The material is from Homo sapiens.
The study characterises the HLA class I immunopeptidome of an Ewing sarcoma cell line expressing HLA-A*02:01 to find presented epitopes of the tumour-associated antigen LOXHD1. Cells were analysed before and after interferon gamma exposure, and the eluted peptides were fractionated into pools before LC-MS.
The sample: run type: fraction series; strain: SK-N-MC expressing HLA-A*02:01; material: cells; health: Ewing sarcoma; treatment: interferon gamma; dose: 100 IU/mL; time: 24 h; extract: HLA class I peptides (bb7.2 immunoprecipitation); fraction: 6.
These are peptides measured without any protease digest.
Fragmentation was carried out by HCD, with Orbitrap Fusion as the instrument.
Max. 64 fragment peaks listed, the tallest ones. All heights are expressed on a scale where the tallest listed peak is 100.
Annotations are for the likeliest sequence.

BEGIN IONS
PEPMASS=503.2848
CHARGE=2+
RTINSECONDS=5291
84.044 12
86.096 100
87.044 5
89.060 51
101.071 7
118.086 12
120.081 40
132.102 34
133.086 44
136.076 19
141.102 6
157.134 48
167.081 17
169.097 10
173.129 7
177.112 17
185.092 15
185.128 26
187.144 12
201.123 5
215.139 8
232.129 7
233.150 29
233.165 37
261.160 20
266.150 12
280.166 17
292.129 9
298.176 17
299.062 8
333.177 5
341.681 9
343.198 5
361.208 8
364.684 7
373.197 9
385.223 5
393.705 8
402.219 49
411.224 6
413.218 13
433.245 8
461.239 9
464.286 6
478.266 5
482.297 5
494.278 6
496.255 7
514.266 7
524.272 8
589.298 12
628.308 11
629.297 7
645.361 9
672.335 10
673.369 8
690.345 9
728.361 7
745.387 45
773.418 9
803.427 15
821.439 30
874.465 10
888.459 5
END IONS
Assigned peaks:
84.044: immonium Q-NH3
86.096: immonium L/I
101.071: immonium Q
132.102: y_1
136.076: immonium Y
157.134: a_2
185.128: b_2
215.139: y_2-H2O
233.150: y_2
280.166: int(LPS-H2O)
298.176: int(LPS)
343.198: y_3-H2O
361.208: y_3
461.239: int(PSLY)
464.286: b_5-H2O
482.297: b_5
494.278: precursor-H2O(2+)
524.272: y_4
589.298: int(PSLYQ)
645.361: b_6
690.345: int(PSLYQT)
773.418: b_7
803.427: y_7-H2O
821.439: y_7
874.465: b_8
Candidates, best first:
1. ALPSLYQTL | 99%
Modifications: none | Theoretical neutral mass: 1004.5542 Da | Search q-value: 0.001 | Source protein: Cytoplasmic dynein 2 heavy chain 1 (DYNC2H1, Q8NCM8) | Taxon: Homo sapiens | Residues the ladder does not order: A1-L2, P3-L5